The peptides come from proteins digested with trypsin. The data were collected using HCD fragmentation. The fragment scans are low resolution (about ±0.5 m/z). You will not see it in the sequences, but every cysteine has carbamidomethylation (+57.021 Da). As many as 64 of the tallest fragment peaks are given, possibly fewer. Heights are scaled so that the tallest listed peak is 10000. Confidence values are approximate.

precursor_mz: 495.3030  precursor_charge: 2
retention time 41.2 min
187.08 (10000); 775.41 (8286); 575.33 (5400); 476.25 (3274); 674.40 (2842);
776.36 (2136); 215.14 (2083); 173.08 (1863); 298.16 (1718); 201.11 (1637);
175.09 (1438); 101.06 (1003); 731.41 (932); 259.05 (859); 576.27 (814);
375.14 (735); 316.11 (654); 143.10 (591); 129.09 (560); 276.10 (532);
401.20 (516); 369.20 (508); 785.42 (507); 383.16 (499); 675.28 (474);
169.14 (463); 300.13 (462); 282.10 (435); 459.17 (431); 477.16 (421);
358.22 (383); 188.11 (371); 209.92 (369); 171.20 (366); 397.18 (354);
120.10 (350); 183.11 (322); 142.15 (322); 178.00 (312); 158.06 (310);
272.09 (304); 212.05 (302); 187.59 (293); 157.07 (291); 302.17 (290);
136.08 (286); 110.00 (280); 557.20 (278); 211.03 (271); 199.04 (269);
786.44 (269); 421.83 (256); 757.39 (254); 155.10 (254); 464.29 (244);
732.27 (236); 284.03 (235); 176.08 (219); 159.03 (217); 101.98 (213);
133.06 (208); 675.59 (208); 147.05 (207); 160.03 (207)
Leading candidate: TLTVVTVTR [0.99]
Modified residues: none
Chemical formula: C43H80N12O14
Theoretical neutral mass: 988.5917 Da
Precursor mass error: -0.3 ppm
Explained intensity: 70%
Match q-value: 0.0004
Order not shown by the fragments: T1-L2
Matched peaks:
175.09,y1
276.10,y2
375.14,y3
476.25,y4
575.33,y5
674.40,y6
775.41,y7
215.14,b2
316.11,b3
157.07,y1-H2O
158.06,y1-NH3
259.05,y2-NH3
358.22,y3-NH3
757.39,y7-H2O
298.16,b3-H2O
397.18,b4-H2O
187.08,a2
477.16,y4 M+1
576.27,y5 M+1
675.28,y6 M+1
776.36,y7 M+1